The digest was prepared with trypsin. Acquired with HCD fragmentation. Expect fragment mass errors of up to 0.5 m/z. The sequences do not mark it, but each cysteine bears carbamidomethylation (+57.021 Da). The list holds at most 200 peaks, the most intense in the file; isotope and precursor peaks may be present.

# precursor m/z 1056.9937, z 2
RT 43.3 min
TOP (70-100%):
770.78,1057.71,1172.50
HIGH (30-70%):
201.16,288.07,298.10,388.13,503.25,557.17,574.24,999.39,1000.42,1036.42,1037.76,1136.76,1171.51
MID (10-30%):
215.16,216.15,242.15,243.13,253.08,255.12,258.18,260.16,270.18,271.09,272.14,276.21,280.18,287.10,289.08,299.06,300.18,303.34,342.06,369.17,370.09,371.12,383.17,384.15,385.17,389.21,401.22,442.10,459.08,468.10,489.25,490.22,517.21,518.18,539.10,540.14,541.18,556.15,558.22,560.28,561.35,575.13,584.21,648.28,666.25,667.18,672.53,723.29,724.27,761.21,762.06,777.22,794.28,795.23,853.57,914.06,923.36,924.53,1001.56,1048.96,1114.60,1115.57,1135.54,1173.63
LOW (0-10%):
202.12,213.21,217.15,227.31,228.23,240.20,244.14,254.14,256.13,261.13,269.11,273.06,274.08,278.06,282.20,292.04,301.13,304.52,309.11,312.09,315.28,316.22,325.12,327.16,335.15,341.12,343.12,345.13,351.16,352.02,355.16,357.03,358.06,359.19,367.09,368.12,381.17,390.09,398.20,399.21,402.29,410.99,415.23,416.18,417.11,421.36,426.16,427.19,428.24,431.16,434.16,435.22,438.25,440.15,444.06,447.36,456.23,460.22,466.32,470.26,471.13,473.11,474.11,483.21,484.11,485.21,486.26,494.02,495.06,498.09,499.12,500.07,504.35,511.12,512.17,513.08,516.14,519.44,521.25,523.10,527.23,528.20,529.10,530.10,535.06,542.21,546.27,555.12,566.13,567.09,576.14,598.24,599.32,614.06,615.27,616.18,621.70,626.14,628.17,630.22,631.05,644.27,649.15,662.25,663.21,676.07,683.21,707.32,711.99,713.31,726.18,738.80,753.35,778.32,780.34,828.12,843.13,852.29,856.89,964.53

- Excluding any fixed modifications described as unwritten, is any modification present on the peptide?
  No.

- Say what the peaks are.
  489.25: y3 +WKR
560.28: y4 +A
723.29: y5 +Y
1171.51: y9
770.78: y13^2
288.07: b2 +WT
459.08: b4 +NG
574.24: b5 +D
384.15: b3-18
442.10: b4-17
556.15: b5-18
557.17: b5-17
753.35: b7-17
260.16: a2
431.16: a4
999.39: b10 or y7
490.22: y3 isotope
558.22: b5-17 isotope
561.35: y4 isotope
575.13: b5 isotope
724.27: y5 isotope

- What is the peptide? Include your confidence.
  WTNGDPVTAGDFEYAWKR
Reliability: 99%

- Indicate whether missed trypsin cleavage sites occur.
  1 in total, after K17.

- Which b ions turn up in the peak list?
  b2, b4 and b5.

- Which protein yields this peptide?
  Dipeptide-binding protein DppE (dppE, P26906), residues 114 to 131.

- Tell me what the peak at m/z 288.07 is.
  That's b2 at m/z 288.07, in other words the first 2 residues (WT), charge 1+.